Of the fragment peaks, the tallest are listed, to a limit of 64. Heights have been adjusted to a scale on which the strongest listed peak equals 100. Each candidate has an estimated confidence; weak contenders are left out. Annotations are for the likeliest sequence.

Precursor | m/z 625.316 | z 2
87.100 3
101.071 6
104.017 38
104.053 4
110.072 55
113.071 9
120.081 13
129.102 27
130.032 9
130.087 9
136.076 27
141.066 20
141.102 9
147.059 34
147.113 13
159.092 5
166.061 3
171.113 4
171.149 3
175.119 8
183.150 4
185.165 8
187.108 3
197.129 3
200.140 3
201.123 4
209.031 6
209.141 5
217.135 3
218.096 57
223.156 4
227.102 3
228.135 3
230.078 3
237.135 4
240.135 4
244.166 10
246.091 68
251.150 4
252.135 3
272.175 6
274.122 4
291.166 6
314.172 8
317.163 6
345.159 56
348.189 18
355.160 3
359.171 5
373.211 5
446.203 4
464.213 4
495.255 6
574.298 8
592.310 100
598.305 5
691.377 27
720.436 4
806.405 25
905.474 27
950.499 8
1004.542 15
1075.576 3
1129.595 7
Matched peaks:
immonium F	120.081
y1-H2O	129.102
y1-NH3	130.087
a1	147.059
y1	147.113
internal AV	171.113
internal VP	197.129
a2	218.096
b2	246.091
y3	291.166
internal VVD	314.172
a3	317.163
b3	345.159
y4	348.189
internal PFGG	359.171
internal PFGGS	446.203
y5	495.255
y6-H2O	574.298
y6	592.310
y7	691.377
y8	806.405
y9	905.474
y10	1004.542
y11	1075.576
Proposed peptides:
1) C(+71.04)AVVDVPFGGSK [90%]
Formula: C55H88N14O17S
Monoisotopic mass: 1248.6173 Da
Backbone bonds with an ion: 10 of 11
From protein: Glutamate dehydrogenase (M514_20725, A0A085NCA9)
Position in protein: 5-16
Organism: Trichuris suis

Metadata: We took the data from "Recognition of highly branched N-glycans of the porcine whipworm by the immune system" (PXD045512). The sample was sourced from Trichuris suis. Proteolysis was carried out with trypsin. Measurements were performed with Q Exactive as the instrument.